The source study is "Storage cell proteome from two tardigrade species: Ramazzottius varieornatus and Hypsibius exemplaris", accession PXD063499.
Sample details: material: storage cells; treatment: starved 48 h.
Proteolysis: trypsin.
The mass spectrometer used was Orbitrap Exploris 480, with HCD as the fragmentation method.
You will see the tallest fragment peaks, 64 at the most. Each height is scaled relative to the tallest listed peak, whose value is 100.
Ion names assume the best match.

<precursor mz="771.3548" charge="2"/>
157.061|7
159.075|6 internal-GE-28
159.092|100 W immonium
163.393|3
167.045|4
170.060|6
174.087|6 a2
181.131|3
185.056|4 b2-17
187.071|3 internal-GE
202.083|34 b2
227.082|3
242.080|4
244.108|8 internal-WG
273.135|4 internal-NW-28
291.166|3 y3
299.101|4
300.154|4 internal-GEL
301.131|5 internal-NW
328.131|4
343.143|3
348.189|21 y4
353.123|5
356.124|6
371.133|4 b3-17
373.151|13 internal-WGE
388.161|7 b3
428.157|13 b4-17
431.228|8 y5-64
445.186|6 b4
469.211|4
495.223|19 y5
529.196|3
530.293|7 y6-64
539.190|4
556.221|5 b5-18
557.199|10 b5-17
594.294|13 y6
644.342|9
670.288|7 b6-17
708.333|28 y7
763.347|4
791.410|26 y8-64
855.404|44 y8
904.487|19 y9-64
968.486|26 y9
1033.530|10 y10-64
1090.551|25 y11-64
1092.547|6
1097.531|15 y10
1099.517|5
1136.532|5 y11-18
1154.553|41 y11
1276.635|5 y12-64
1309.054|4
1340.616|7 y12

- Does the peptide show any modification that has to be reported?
  Yes. Modification entry: oxidation on M10.

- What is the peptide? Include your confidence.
  SNWGELFNVM[+15.9949]GGSK, 99%